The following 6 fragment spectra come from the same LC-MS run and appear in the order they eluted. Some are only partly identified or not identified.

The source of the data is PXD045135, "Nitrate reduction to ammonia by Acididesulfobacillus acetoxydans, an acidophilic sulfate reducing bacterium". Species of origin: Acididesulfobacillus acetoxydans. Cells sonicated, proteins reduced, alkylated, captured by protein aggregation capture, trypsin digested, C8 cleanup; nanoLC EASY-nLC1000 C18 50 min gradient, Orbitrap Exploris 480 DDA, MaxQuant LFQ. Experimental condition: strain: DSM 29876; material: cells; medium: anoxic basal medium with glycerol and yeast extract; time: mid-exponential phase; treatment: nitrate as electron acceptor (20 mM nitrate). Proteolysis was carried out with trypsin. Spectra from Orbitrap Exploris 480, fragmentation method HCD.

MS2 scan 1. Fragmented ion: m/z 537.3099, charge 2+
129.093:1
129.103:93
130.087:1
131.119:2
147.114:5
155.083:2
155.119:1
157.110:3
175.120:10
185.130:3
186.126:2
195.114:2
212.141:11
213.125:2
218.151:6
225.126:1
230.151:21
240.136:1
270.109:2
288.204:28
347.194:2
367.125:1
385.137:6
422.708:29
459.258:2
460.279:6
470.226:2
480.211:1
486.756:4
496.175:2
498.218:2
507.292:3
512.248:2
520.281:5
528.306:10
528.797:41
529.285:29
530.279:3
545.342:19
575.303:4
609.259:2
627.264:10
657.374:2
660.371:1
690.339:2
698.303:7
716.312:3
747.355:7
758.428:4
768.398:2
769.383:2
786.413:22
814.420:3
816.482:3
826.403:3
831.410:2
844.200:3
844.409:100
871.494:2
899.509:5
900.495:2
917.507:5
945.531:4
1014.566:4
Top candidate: RGISDKEIR
Certainty: 0.99
Modified residues: none; Chemical formula: C44H80N16O15; Backbone bonds with an ion: 6 of 8; Source protein: Hexuronate transporter (DEACI_1743, A0A8S0WHB7); Precursor neutral mass: 1072.605 Da; Stretches of unproven order: G2-S4
Explained peaks:
129.093:1 unknown
129.103:93 unknown
130.087:1 unknown
131.119:2 unknown
147.114:5 unknown
155.083:2 unknown
155.119:1 unknown
157.110:3 y(1)-H2O
175.120:10 y(1)
185.130:3 unknown
186.126:2 unknown
195.114:2 unknown
212.141:11 unknown
213.125:2 unknown
218.151:6 unknown
225.126:1 unknown
230.151:21 unknown
240.136:1 unknown
270.109:2 unknown
288.204:28 y(2)
347.194:2 unknown
367.125:1 unknown
385.137:6 unknown
422.708:29 unknown
459.258:2 y(8) 2+
460.279:6 unknown
470.226:2 unknown
480.211:1 unknown
486.756:4 unknown
496.175:2 unknown
498.218:2 unknown
507.292:3 unknown
512.248:2 b(5)-NH3
520.281:5 unknown
528.306:10 precursor-H2O 2+
528.797:41 precursor-NH3 2+
529.285:29 unknown
530.279:3 unknown
545.342:19 y(4)
575.303:4 unknown
609.259:2 unknown
627.264:10 unknown
657.374:2 b(6)
660.371:1 y(5)
690.339:2 unknown
698.303:7 unknown
716.312:3 unknown
747.355:7 unknown
758.428:4 unknown
768.398:2 b(7)-H2O
769.383:2 b(7)-NH3
786.413:22 b(7)
814.420:3 unknown
816.482:3 unknown
826.403:3 unknown
831.410:2 unknown
844.200:3 unknown
844.409:100 unknown
871.494:2 unknown
899.509:5 b(8)
900.495:2 unknown
917.507:5 y(8)
945.531:4 unknown
1014.566:4 unknown
Apparently also in the isolation window: TKPGDDLEAK (2+, m/z 537.28): y(1) 147.114, y(2) 218.151, b(2) 230.151, y(3) 347.194, y(4) 460.279, y(5) 575.303, y(7) 747.355, y(8) 844.409

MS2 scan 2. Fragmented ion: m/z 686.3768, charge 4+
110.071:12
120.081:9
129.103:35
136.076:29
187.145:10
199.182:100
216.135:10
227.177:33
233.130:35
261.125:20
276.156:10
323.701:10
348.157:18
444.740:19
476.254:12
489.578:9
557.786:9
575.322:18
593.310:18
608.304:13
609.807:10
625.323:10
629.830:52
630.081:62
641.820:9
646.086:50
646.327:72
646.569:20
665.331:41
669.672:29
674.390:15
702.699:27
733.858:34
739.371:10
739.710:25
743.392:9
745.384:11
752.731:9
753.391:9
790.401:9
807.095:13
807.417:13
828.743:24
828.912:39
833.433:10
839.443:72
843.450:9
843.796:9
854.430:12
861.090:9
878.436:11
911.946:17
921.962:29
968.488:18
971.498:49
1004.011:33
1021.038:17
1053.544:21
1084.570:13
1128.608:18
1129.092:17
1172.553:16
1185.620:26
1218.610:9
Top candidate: IIPYSKVVSVGDDAITIDKESHVEK
Certainty: 0.90
Modified residues: none; Chemical formula: C122H200N30O41; Backbone bonds with an ion: 11 of 24; Source protein: PRC-barrel domain protein (DEACI_0527, A0A8S0VVP1); Precursor neutral mass: 2741.478 Da; Stretches of unproven order: S5-K6, G11-I15, D18-V23, E24-K25
Explained peaks:
110.071:12 immonium H
120.081:9 unknown
129.103:35 y(1)-H2O
136.076:29 immonium Y
187.145:10 unknown
199.182:100 a(2)
216.135:10 unknown
227.177:33 b(2)
233.130:35 unknown
261.125:20 unknown
276.156:10 y(2)
323.701:10 unknown
348.157:18 internal PYS
444.740:19 unknown
476.254:12 internal PYSK
489.578:9 unknown
557.786:9 unknown
575.322:18 internal PYSKV
593.310:18 y(10) 2+
608.304:13 unknown
609.807:10 unknown
625.323:10 unknown
629.830:52 y(23) 4+
630.081:62 y(23) 4+ iso1
641.820:9 unknown
646.086:50 unknown
646.327:72 unknown
646.569:20 unknown
665.331:41 unknown
669.672:29 unknown
674.390:15 internal PYSKVV
702.699:27 unknown
733.858:34 unknown
739.371:10 unknown
739.710:25 unknown
743.392:9 unknown
745.384:11 unknown
752.731:9 y(21) 3+
753.391:9 unknown
790.401:9 unknown
807.095:13 y(22) 3+
807.417:13 unknown
828.743:24 unknown
828.912:39 y(15) 2+
833.433:10 unknown
839.443:72 y(23) 3+
843.450:9 unknown
843.796:9 unknown
854.430:12 unknown
861.090:9 unknown
878.436:11 y(16) 2+
911.946:17 unknown
921.962:29 y(17) 2+
968.488:18 unknown
971.498:49 y(8)
1004.011:33 unknown
1021.038:17 y(19) 2+
1053.544:21 unknown
1084.570:13 y(9)
1128.608:18 y(21) 2+
1129.092:17 unknown
1172.553:16 unknown
1185.620:26 y(10)
1218.610:9 unknown

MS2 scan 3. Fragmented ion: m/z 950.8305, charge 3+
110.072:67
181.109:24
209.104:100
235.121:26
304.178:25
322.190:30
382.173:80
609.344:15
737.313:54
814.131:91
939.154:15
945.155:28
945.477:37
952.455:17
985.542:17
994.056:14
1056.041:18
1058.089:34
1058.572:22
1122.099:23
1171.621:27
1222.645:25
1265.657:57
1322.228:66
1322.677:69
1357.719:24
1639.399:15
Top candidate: HAISTVMPIRPINLAQATAQPEEPHE
Certainty: 0.60
Not ruled out: another sequence or form [0.40]
Precursor neutral mass: 2849.470 Da
Explained peaks:
110.072:67 immonium H
181.109:24 a(2)
209.104:100 b(2)
235.121:26 internal PH
304.178:25 b(3)-H2O
322.190:30 b(3)
382.173:80 y(3)
609.344:15 b(6)
737.313:54 y(6)
814.131:91 unknown
939.154:15 unknown
945.155:28 precursor-NH3 3+
945.477:37 unknown
952.455:17 unknown
985.542:17 unknown
994.056:14 unknown
1056.041:18 y(19) 2+
1058.089:34 unknown
1058.572:22 unknown
1122.099:23 unknown
1171.621:27 unknown
1222.645:25 unknown
1265.657:57 unknown
1322.228:66 unknown
1322.677:69 unknown
1357.719:24 unknown
1639.399:15 unknown

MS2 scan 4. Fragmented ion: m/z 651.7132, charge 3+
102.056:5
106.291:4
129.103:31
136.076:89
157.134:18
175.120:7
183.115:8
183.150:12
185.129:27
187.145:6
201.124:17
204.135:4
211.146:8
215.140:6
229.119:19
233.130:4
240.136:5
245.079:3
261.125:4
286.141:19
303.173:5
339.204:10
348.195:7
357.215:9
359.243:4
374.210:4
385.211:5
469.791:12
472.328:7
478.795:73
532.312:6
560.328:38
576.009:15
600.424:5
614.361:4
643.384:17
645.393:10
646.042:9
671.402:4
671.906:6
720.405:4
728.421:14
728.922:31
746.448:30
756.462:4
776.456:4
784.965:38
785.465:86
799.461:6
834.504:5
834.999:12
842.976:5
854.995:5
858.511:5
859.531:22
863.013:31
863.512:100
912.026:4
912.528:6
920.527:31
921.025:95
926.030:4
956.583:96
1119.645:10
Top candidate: LDGVLNLRVDEEKLLAR
Certainty: 0.99
Modified residues: none; Chemical formula: C85H149N25O27; Backbone bonds with an ion: 11 of 16; Source protein: Adenylate kinase (adk, A0A8S0WEI5); Precursor neutral mass: 1952.118 Da; Stretches of unproven order: L7-D10, L15-A16
Explained peaks:
102.056:5 immonium E
106.291:4 unknown
129.103:31 unknown
136.076:89 unknown
157.134:18 unknown
175.120:7 y(1)
183.115:8 unknown
183.150:12 unknown
185.129:27 unknown
187.145:6 unknown
201.124:17 a(2)
204.135:4 unknown
211.146:8 unknown
215.140:6 unknown
229.119:19 b(2)
233.130:4 unknown
240.136:5 unknown
245.079:3 unknown
261.125:4 unknown
286.141:19 b(3)
303.173:5 unknown
339.204:10 unknown
348.195:7 unknown
357.215:9 a(4)
359.243:4 y(3)
374.210:4 unknown
385.211:5 b(4)
469.791:12 unknown
472.328:7 y(4)
478.795:73 unknown
532.312:6 unknown
560.328:38 unknown
576.009:15 unknown
600.424:5 y(5)
614.361:4 unknown
643.384:17 unknown
645.393:10 unknown
646.042:9 precursor-NH3 3+
671.402:4 y(11) 2+
671.906:6 unknown
720.405:4 unknown
728.421:14 y(12) 2+
728.922:31 unknown
746.448:30 unknown
756.462:4 unknown
776.456:4 y(13)-NH3 2+
784.965:38 y(13) 2+
785.465:86 unknown
799.461:6 unknown
834.504:5 y(14) 2+
834.999:12 unknown
842.976:5 unknown
854.995:5 unknown
858.511:5 y(7)
859.531:22 unknown
863.013:31 y(15) 2+
863.512:100 b(8)-H2O
912.026:4 unknown
912.528:6 unknown
920.527:31 y(16) 2+
921.025:95 unknown
926.030:4 unknown
956.583:96 unknown
1119.645:10 unknown
Apparently also in the isolation window: ALYPLTINLASK (2+, m/z 652.39): b(2) 185.129, b(3) 348.195, y(5) 532.312, y(7) 746.448, y(8) 859.531, y(9) 956.583, y(10) 1119.645

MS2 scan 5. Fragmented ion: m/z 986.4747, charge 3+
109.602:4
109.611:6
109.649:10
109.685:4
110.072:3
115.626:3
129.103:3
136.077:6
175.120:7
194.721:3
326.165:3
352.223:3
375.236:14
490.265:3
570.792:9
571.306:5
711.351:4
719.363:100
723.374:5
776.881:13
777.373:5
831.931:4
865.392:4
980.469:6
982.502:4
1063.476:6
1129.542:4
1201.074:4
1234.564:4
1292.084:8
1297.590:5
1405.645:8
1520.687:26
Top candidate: AIYPSYREFYDDPAEFRAFEDLSR
Certainty: 0.90
Modified residues: none; Chemical formula: C136H189N33O42; Backbone bonds with an ion: 6 of 23; Source protein: CBS domain (DEACI_0209, A0A8S0W586); Precursor neutral mass: 2956.402 Da; Stretches of unproven order: A1-D11, P13-E15, F16-E20, L22-S23
Explained peaks:
109.602:4 unknown
109.611:6 unknown
109.649:10 unknown
109.685:4 unknown
110.072:3 unknown
115.626:3 unknown
129.103:3 unknown
136.077:6 immonium Y
175.120:7 y(1)
194.721:3 unknown
326.165:3 unknown
352.223:3 unknown
375.236:14 y(3)
490.265:3 y(4)
570.792:9 y(9) 2+
571.306:5 unknown
711.351:4 unknown
719.363:100 y(12) 2+
723.374:5 unknown
776.881:13 y(13) 2+
777.373:5 unknown
831.931:4 unknown
865.392:4 unknown
980.469:6 unknown
982.502:4 unknown
1063.476:6 unknown
1129.542:4 unknown
1201.074:4 unknown
1234.564:4 b(20) 2+
1292.084:8 b(21) 2+
1297.590:5 unknown
1405.645:8 b(11)
1520.687:26 b(12)

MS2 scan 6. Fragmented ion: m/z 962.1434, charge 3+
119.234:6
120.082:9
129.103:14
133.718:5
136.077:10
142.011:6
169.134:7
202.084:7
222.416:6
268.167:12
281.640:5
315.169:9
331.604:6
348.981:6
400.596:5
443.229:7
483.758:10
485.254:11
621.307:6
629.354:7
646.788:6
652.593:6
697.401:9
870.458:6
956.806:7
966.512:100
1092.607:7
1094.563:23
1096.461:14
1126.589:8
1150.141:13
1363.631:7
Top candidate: TSESQFTEGEPVALSNLQPGDLVFYR
Certainty: 0.60
Not ruled out: another sequence or form [0.40]
Precursor neutral mass: 2883.408 Da
Explained peaks:
119.234:6 unknown
120.082:9 immonium F
129.103:14 unknown
133.718:5 unknown
136.077:10 immonium Y
142.011:6 unknown
169.134:7 unknown
202.084:7 internal SN
222.416:6 unknown
268.167:12 internal PVA
281.640:5 unknown
315.169:9 internal LSN
331.604:6 unknown
348.981:6 unknown
400.596:5 unknown
443.229:7 internal SNLQ
483.758:10 y(8) 2+
485.254:11 y(3)
621.307:6 unknown
629.354:7 unknown
646.788:6 unknown
652.593:6 unknown
697.401:9 y(5)
870.458:6 unknown
956.806:7 unknown
966.512:100 y(8)
1092.607:7 unknown
1094.563:23 y(9)
1096.461:14 b(10)
1126.589:8 unknown
1150.141:13 unknown
1363.631:7 b(13)